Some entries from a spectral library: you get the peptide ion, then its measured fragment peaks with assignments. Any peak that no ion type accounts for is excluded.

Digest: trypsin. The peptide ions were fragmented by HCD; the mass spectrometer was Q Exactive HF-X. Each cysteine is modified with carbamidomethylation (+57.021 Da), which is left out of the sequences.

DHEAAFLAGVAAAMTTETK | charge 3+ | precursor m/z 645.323
104.055:8(M immonium) 115.088:8(AA-CO internal) 120.083:24(F immonium) 129.104:26(y(1)-H2O) 130.088:6(y(1)-NH3) 143.084:12(AA internal) 143.120:7(VA-CO internal) 147.115:12(y(1)) 157.099:8(GV internal) 157.136:9(LA-CO internal)
171.115:6(VA internal) 185.130:12(LA internal) 214.122:6(AAA internal) 228.137:9(AGV internal) 233.098:4(MT internal) 248.163:15(y(2)) 253.096:7(b(2)) 299.175:5(AGVA internal) 359.196:7(y(3)-H2O) 377.207:7(y(3))
382.141:5(b(3)) 392.690:17(b(7)++) 428.208:26(b(8)++) 453.178:7(b(4)) 456.719:31(b(9)++) 478.257:19(y(4)) 506.255:30(b(10)++) 524.215:22(b(5)) 541.773:17(b(11)++) 579.305:29(y(5))
643.288:4(a(6)) 671.288:52(b(6)) 692.338:5(y(6)-H2O) 710.348:40(y(6)) 781.385:50(y(7)) 784.374:41(b(7)) 852.424:62(y(8)) 855.408:18(b(8)) 912.433:100(b(9)) 923.462:64(y(9))
1011.499:9(b(10)) 1079.545:10(y(11))
Match confidence: firm